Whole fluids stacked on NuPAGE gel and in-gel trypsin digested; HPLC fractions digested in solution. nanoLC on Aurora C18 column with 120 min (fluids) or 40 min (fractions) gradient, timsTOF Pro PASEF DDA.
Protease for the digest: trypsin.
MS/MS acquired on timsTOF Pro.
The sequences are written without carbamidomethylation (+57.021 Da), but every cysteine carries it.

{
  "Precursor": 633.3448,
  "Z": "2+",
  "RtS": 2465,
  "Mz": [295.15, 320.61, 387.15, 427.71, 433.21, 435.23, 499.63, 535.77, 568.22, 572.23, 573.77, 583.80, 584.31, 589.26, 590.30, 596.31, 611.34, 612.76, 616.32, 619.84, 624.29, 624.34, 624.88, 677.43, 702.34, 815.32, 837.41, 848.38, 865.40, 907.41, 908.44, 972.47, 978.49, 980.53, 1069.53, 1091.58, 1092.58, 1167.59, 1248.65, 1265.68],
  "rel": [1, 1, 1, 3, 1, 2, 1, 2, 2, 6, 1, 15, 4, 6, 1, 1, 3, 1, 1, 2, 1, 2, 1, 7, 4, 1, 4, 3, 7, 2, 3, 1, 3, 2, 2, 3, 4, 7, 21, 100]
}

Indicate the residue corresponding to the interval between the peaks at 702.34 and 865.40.
That is a gap of 163.06, so it matches tyrosine (Y) (residue mass 163.06).

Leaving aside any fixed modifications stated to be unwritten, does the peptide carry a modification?
The answer is no.

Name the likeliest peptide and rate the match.
RESTDLYLLR
Posterior probability: 0.99

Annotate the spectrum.
433.21 = b(7) 2+, 572.23 = b(5)-NH3, 589.26 = b(5), 624.34 = precursor-H2O 2+, 677.43 = y(5), 702.34 = b(6), 837.41 = a(7), 848.38 = b(7)-NH3, 865.40 = b(7), 978.49 = b(8), 980.53 = y(8), 1091.58 = b(9), 1092.58 = y(9)-NH3, 1265.68 = precursor

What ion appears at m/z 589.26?
m/z 589.26 corresponds to b(5), i.e. the first 5 residues (RESTD), charge 1+.